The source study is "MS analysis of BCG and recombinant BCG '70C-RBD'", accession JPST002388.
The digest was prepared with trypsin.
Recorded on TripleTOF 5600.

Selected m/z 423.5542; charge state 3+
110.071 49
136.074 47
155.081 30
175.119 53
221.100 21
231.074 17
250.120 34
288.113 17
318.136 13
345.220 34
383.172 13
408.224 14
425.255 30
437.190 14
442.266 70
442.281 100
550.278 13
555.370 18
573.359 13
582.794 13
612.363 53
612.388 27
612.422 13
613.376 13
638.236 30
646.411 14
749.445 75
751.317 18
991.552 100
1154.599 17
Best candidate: NYGGQHGLPGLR
Confidence: near certain, 99%
PTMs: none | Formula: C55H85N19O16 | Share of listed intensity explained: 63% | Cleavages seen: 8 of 11 | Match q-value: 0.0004 | Stretches of unproven order: G3-Q5, G10-L11
Interpreted peaks: y_1 at 175.119, y_3 at 345.220, y_4 at 442.281, y_5 at 555.370, y_6 at 612.388, y_7 at 749.445, y_10 at 991.552, y_11 at 1154.599, y_4-NH3 at 425.255, a_2 at 250.120, internal-PG at 155.081, immonium H at 110.071, immonium Y at 136.074